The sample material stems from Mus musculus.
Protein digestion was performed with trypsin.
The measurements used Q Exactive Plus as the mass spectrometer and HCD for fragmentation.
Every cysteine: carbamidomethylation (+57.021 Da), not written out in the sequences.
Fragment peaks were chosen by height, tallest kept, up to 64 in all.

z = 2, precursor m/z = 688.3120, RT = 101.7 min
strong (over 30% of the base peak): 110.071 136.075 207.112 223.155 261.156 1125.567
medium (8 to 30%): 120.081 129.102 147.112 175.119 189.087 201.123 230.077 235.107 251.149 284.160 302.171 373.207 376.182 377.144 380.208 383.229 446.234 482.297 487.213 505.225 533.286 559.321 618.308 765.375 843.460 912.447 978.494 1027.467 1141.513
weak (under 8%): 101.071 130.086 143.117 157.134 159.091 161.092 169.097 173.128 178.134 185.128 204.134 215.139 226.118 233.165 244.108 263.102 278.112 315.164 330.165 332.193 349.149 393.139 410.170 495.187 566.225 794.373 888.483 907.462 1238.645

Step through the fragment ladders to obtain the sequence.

With m/z 688.3120 and charge 2+, the precursor has a neutral mass of 1374.609 Da.

y ladder from the C-terminus, baseline water + proton = 19.018:
y1 147.112: +128.094 = K
y2 261.156: +114.044 = N
y3 376.182: +115.026 = D
y4 505.225: +129.043 = E
y5 618.308: +113.083 = L/I
y6 765.375: +147.067 = F
y7 912.447: +147.072 = F
y8 1027.467: +115.020 = D
y9 1141.513: +114.046 = N
From the last y ion to the intact peptide (MH+): 234.10 = perhaps A + Y, or F + S, or H + P (order unknown)

b-ion ladder, read starting at the N-terminus, from a single proton (1.007):
b2 235.107: +234.100 = perhaps A + Y, or F + S, or H + P (order unknown)
b3 349.149: +114.042 = N

Combined: [234.100]NDFFLEDNK. These steps give only the mass of each gap. L is written for L/I.

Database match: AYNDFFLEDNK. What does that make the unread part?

234.100: AY, 234.100 by calculation
The peptide's calculated mass is 1374.609 Da.

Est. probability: 0.99
Interpreted peaks:
- 120.081: imm(F)
- 129.102: y1-H2O
- 130.086: y1-NH3
- 136.075: imm(Y)
- 147.112: y1
- 207.112: a2
- 230.077: internal ND
- 235.107: b2
- 261.156: y2
- 263.102: internal DF
- 278.112: internal YN
- 349.149: b3
- 376.182: y3
- 377.144: internal NDF
- 393.139: internal YND
- 410.170: internal DFF
- 487.213: y4-H2O
- 505.225: y4
- 618.308: y5
- 765.375: y6
- 912.447: y7
- 1027.467: y8
- 1141.513: y9